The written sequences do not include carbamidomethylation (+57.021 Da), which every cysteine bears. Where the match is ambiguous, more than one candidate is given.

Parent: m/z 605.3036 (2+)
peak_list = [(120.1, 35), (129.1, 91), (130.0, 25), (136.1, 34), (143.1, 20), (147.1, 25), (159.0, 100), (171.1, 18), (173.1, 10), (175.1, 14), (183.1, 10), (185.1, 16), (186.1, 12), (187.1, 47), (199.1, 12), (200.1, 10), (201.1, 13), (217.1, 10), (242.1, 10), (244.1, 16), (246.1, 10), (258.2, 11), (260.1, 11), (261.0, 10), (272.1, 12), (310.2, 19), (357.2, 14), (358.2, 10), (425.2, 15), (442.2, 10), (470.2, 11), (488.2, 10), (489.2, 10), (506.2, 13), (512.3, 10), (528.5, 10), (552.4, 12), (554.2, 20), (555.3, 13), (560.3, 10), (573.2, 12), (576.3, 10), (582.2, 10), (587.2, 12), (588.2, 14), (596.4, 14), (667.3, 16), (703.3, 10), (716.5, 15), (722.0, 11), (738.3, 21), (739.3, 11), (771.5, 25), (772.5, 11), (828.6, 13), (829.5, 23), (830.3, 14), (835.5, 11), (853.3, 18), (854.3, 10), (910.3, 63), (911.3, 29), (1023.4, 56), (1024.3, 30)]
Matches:
1. SVLGDAIEDYK 99%
Formula: C53H84N12O20
Calculated monoisotopic mass: 1208.5925 Da
Mass error: +0.1 ppm
Matched intensity: 53%
Bonds covered: 9 of 10
Neutral mass: 1208.593 Da
Residues the ladder does not order: S1-V2
Fragment matches: a2 (159.0); y1-H2O (129.1); y8 (910.3); y9 (1023.4); b2 (187.1); Imm-Y (136.1); y9 13C (1024.3); y8 13C (911.3); y1 (147.1); y6 (738.3); y4 (554.2); y2 (310.2); y7 (853.3); y5 (667.3); y3 (425.2); b4 (357.2); precursor-H2O++ (596.4); a3 (272.1); y6 13C (739.3); y7 13C (854.3); y9++ (512.3)

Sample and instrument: The specimen is from Exaiptasia diaphana. Host fraction separated from symbionts by centrifugation, freeze-dried; proteins from metabolite-extraction pellet by filter-aided prep (SDC, reduction, alkylation, trypsin), C18 desalting; nanoLC C18 gradient, Orbitrap Fusion Lumos DDA top-20 HCD, ion-trap MS2. Recorded for this sample: material: host tissue fraction (symbionts removed). Enzyme: trypsin. Measured on Orbitrap Fusion Lumos (HCD). Expect fragment mass errors of up to 0.5 m/z.